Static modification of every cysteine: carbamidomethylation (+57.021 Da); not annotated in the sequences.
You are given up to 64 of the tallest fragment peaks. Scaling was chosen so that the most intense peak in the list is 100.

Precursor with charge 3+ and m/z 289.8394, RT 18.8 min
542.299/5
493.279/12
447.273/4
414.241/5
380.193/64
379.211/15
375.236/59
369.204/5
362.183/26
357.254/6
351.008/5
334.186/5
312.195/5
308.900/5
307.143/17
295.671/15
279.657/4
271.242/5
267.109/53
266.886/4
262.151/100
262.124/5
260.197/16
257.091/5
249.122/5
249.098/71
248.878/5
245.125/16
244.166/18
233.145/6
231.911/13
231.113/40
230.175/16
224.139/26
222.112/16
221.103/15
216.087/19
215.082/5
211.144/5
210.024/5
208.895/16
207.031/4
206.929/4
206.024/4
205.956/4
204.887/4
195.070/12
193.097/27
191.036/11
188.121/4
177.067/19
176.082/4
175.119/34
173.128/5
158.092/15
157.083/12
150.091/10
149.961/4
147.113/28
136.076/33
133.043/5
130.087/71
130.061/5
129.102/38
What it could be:
1. EHIILSR, 80%
2. EHILLSR, 10%
Mass alone cannot separate the I and L versions.
Labelled peaks under the best match: y2 = 262.151, b2-H2O = 249.098, b3 = 380.193, y3 = 375.236, b2 = 267.109, y1 = 175.119, b3-H2O = 362.183, y2-NH3 = 245.125, y1-NH3 = 158.092, b4 = 493.279, y3^2 = 188.121

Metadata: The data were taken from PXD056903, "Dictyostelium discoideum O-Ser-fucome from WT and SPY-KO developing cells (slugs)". Origin (species): Dictyostelium discoideum. Enzymatic digestion was performed using trypsin. Fragmentation was carried out by HCD, with Q Exactive Plus as the instrument.